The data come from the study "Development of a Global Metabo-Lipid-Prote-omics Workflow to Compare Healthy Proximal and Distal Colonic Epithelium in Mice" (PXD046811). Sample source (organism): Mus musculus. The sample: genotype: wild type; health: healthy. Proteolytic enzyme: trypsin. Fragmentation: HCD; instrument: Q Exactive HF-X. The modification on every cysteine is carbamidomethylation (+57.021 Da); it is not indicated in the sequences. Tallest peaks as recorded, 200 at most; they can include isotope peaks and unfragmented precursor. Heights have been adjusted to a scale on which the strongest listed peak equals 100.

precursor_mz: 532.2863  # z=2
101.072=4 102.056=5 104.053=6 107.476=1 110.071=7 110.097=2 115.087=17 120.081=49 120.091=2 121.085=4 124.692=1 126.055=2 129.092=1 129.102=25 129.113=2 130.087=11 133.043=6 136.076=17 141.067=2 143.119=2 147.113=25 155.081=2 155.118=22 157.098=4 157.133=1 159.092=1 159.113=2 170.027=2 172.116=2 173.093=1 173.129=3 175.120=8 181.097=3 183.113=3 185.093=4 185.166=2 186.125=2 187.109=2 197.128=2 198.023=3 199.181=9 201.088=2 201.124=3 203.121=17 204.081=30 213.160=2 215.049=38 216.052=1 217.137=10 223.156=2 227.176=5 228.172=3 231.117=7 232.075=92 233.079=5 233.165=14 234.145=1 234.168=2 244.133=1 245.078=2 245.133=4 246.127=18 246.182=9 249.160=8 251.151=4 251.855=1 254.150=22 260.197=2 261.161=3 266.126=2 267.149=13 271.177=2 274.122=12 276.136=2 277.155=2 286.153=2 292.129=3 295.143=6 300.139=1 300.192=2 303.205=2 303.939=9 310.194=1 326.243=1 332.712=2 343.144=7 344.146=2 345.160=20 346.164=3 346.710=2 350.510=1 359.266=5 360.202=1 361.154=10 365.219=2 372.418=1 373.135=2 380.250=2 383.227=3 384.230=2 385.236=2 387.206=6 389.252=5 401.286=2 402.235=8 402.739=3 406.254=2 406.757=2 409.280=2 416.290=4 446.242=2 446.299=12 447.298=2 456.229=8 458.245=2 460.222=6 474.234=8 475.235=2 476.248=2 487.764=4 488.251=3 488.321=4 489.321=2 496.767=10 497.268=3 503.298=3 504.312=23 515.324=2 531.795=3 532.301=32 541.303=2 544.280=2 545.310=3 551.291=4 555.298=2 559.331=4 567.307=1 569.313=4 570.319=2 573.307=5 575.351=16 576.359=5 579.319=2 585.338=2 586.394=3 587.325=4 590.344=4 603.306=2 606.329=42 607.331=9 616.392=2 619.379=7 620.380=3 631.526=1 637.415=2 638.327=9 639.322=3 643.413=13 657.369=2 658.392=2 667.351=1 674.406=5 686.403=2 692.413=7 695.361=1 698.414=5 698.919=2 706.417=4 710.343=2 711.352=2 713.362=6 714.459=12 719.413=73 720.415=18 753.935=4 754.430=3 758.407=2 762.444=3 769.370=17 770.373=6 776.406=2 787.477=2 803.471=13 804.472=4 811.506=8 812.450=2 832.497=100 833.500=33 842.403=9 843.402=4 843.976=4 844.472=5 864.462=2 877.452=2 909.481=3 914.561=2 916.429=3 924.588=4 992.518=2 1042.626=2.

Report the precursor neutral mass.
1062.558 Da, found by subtracting 1.00728 from the m/z and multiplying the difference by 2.

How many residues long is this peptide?
Residues: 9.

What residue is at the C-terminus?
K, that is, lysine.

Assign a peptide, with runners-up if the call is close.
ACLLCSLVK (99%)

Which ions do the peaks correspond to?
147.113 -> y1, 246.182 -> y2, 359.266 -> y3, 446.299 -> y4, 606.329 -> y5, 719.413 -> y6, 832.497 -> y7, 496.767 -> y8(2+), 232.075 -> b2, 345.160 -> b3, 458.245 -> b4, 129.102 -> y1-H2O, 130.087 -> y1-NH3, 228.172 -> y2-H2O, 487.764 -> y8-H2O(2+), 488.251 -> y8-NH3(2+), 204.081 -> a2, 300.192 -> SLV internal, 343.144 -> LCS-H2O internal, 361.154 -> LCS internal, 387.206 -> CLL internal, 460.222 -> CSLV internal, 133.043 -> Imm-C(cam), 233.079 -> b2 13C, 344.146 -> LCS-H2O internal 13C, 346.164 -> b3 13C, 447.298 -> y4 13C, 497.268 -> y8(2+) 13C, 607.331 -> y5 13C, 720.415 -> y6 13C, 833.500 -> y7 13C

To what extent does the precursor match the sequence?
Theoretical m/z = 532.2856, thus error = +1.4 ppm.

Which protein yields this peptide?
Transcription elongation factor SPT4-A (Supt4h1a, P63271), residues 15 to 23; the same sequence is also encoded elsewhere (other genes: 2).